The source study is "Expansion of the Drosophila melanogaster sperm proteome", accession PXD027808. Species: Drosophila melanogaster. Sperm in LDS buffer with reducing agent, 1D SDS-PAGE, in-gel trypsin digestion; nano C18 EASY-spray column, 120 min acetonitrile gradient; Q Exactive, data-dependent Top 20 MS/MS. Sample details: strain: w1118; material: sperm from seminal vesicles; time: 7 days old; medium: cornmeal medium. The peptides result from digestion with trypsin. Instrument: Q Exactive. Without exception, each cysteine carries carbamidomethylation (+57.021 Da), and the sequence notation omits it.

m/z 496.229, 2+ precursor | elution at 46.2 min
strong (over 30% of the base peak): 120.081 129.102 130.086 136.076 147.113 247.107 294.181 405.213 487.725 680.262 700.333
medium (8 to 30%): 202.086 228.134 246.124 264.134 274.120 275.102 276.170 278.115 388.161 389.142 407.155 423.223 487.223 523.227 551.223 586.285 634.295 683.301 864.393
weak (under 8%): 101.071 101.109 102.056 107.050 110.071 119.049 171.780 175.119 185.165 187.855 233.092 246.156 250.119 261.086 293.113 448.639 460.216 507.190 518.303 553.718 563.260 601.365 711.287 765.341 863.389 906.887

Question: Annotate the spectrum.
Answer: y1 +K = 147.113, y2 +F = 294.181, y3 +E = 423.223, y4 +Y = 586.285, y5 +N = 700.333, y6 +Y = 863.389, y1-18 = 129.102, y1-17 = 130.086, y2-18 = 276.170, y3-18 = 405.213, y5-17 = 683.301, b2-18 = 274.120, b2-17 = 275.102, b3-18 = 388.161, b3-17 = 389.142, b4-18 = 551.223, b5-18 = 680.262, a1 = 101.071, a2 = 264.134, parent-18(2+) = 487.223, internal YN-28 = 250.119, internal YN = 278.115, internal YE = 293.113, internal NYE = 407.155, imm(E) = 102.056, imm(F) = 120.081, imm(Y) = 136.076

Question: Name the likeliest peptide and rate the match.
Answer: {"QYNYEFK": "99%"}

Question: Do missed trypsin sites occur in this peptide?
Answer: The peptide contains none.